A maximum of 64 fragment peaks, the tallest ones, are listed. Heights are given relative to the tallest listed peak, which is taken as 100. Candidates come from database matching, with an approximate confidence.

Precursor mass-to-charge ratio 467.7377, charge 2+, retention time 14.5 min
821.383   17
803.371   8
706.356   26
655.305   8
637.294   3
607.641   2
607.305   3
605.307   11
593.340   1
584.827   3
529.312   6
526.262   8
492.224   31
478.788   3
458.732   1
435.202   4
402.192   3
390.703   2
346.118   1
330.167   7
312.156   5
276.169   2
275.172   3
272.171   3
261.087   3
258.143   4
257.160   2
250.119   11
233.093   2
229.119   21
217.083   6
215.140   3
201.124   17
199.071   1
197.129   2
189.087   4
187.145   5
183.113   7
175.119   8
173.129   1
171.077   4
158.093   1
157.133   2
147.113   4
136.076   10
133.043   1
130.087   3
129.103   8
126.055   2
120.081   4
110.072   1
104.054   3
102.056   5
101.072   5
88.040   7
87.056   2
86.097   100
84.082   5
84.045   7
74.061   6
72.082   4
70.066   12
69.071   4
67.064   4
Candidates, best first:
#1 IN(deam)TLGC(cam)QK [99%]
Modifications: deamidation on N2 and carbamidomethylation on C6 | Calculated monoisotopic mass: 933.4590 Da | Mass error: +2.0 ppm | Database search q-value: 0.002 | Order not fixed by the main ion series: none
Labelled peaks:
74.061 Imm-T
84.045 Imm-Q-17
84.082 Imm-K-17
86.097 Imm-L/I
101.072 Imm-Q
129.103 y1-18
130.087 y1-17
133.043 Imm-C(cam)
147.113 y1
187.145 internal TL-28
189.087 internal N(deam)T-28
197.129 internal TL-18
199.071 internal N(deam)T-18
201.124 a2
215.140 internal TL
217.083 internal N(deam)T
229.119 b2
257.160 y2-18
258.143 y2-17
275.172 y2
312.156 b3-18
330.167 b3
346.118 internal GC(cam)Q
402.192 y7-18^2
435.202 y3
458.732 precursor-18^2
492.224 y4
605.307 y5
706.356 y6
803.371 y7-18
821.383 y7

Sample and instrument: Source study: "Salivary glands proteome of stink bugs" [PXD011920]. Conditions of this sample: material: salivary glands (mature females); extract: soluble protein, trypsin digest. Proteins were subjected to digestion with trypsin. Measured on Q Exactive Plus.